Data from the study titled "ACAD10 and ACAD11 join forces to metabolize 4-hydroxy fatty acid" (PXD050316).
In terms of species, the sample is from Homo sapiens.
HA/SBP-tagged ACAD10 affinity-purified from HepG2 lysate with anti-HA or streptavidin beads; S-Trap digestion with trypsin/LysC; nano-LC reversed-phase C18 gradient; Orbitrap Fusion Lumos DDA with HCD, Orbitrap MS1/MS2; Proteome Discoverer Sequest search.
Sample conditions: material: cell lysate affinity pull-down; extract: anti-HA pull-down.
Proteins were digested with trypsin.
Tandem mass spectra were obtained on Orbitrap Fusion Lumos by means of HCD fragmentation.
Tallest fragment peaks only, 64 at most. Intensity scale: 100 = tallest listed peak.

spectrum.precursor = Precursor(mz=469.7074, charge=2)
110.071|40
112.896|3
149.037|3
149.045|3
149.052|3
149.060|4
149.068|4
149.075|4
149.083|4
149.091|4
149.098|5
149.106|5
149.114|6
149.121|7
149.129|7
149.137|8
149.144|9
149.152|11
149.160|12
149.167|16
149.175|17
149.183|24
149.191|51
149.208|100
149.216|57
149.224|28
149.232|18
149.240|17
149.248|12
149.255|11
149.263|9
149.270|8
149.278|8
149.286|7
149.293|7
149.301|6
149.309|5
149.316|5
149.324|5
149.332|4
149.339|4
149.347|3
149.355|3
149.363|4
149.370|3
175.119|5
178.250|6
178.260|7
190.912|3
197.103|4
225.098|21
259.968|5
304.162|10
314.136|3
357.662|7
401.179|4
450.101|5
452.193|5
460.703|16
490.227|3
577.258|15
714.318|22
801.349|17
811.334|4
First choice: HSHSGEER
Reliability: 0.99
Mods: none | Elemental formula: C36H55N15O15 | Theoretical neutral mass: 937.4002 Da | Mass error: +0.0 ppm | Matched intensity: 22% | Bond coverage: 6 of 7 | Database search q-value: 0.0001 | Protein: Cyclin-dependent kinase 13 (CDK13, Q14004) | Protein positions: 235-242 | Protein's organism: Homo sapiens | Observed mass: 937.400 Da
Peak assignments:
110.071|40 [imm(H)]
112.896|3 [none]
149.037|3 [none]
149.045|3 [none]
149.052|3 [none]
149.060|4 [none]
149.068|4 [none]
149.075|4 [none]
149.083|4 [none]
149.091|4 [none]
149.098|5 [none]
149.106|5 [none]
149.114|6 [none]
149.121|7 [none]
149.129|7 [none]
149.137|8 [none]
149.144|9 [none]
149.152|11 [none]
149.160|12 [none]
149.167|16 [none]
149.175|17 [none]
149.183|24 [none]
149.191|51 [none]
149.208|100 [none]
149.216|57 [none]
149.224|28 [none]
149.232|18 [none]
149.240|17 [none]
149.248|12 [none]
149.255|11 [none]
149.263|9 [none]
149.270|8 [none]
149.278|8 [none]
149.286|7 [none]
149.293|7 [none]
149.301|6 [none]
149.309|5 [none]
149.316|5 [none]
149.324|5 [none]
149.332|4 [none]
149.339|4 [none]
149.347|3 [none]
149.355|3 [none]
149.363|4 [none]
149.370|3 [none]
175.119|5 [y_1]
178.250|6 [none]
178.260|7 [none]
190.912|3 [none]
197.103|4 [a_2]
225.098|21 [b_2]
259.968|5 [none]
304.162|10 [y_2]
314.136|3 [none]
357.662|7 [y_6++]
401.179|4 [y_7++]
450.101|5 [none]
452.193|5 [none]
460.703|16 [prec-H2O++]
490.227|3 [y_4]
577.258|15 [y_5]
714.318|22 [y_6]
801.349|17 [y_7]
811.334|4 [none]